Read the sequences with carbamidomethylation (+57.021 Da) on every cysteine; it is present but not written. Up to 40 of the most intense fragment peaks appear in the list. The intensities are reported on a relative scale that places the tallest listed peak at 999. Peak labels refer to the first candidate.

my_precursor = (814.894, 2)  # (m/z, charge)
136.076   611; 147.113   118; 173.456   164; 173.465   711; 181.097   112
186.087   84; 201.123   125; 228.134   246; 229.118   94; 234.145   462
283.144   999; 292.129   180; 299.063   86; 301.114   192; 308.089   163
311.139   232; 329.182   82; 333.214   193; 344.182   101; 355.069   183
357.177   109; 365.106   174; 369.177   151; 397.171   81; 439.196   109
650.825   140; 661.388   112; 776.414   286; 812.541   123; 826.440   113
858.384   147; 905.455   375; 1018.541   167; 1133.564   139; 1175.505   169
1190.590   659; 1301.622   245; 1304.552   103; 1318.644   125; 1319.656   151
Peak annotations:
136.08,Y immonium
147.11,y1
186.09,int(QG)
201.12,int(DI-CO)
228.13,int(NL)
229.12,int(DI)
234.15,y2
283.14,a2
292.13,int(YQ)
301.11,int(QGD)
311.14,b2
329.18,int(TNL)
333.21,y3
439.20,b3
650.83,y12-H2O++
661.39,y6
776.41,y7
905.46,y8
1018.54,y9
1133.56,y10
1190.59,y11
1301.62,y12-NH3
1318.64,y12
1319.66,y12 M+1
Possible identities:
1. FYQGDIEDTNLVSK (very strong)
Formula: C72H109N17O26
Cleavages seen: 10 of 13
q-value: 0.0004
Residues whose order the peaks leave open: F1-Y2, T9-L11

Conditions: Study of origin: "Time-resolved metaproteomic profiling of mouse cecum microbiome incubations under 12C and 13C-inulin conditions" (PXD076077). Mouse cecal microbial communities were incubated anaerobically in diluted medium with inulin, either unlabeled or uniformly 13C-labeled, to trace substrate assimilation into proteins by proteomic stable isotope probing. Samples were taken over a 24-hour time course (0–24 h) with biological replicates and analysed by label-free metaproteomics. Protease: trypsin. Fragmentation: HCD; instrument: Orbitrap Fusion.